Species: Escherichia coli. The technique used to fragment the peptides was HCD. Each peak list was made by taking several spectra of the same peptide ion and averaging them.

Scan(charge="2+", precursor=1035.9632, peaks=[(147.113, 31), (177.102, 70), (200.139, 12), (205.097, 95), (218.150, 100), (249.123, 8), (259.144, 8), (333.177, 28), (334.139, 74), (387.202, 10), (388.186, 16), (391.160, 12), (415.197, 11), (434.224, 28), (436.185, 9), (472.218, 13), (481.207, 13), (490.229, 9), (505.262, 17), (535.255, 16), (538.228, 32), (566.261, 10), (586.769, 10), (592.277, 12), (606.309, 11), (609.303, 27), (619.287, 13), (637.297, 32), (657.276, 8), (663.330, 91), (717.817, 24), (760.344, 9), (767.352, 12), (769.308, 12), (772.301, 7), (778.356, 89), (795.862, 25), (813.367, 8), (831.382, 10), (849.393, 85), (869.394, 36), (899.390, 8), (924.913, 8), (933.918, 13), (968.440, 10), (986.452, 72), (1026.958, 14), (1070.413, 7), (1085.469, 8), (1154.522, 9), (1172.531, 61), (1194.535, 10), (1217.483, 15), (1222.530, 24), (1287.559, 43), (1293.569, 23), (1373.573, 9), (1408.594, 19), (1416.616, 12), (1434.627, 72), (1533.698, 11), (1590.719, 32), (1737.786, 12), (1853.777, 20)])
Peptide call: GFEFGVFDWHAN(+0.98)GTATDAK, very strong, 99%
Mods: deamidation on N12
Theoretical neutral mass: 2069.9119 Da
Share of listed intensity explained: 88%
Bond coverage: 17 of 18
Source protein: Leu/Ile/Val-binding protein (livJ, P0AD96)
Position in protein: 349-367
Protein's organism: Escherichia coli
Residues the ladder does not order: G1-F2
Matched peaks: y1 147.113; a2 177.102; y2-H2O 200.139; b2 205.097; y2 218.150; y3 333.177; b3 334.139; y4 434.224; b4 481.207; y5 505.262; b5 538.228; y11++ 586.769; y6 606.309; a6 609.303; b6-H2O 619.287; b6 637.297; y7 663.330; y13++ 717.817; y8-H2O 760.344; y14++ 767.352; y8 778.356; y15++ 795.862; y9-H2O 831.382; y9 849.393; y16++ 869.394; b8 899.390; y17-H2O++ 924.913; y17++ 933.918; y10-H2O 968.440; y10 986.452; p-H2O++ 1026.958; b9 1085.469; y11-H2O 1154.522; y11 1172.531; a10 1194.535; b10 1222.530; y12 1287.559; b11 1293.569; b12 1408.594; y13-H2O 1416.616; y13 1434.627; y14 1533.698; y15 1590.719; y16 1737.786; b17 1853.777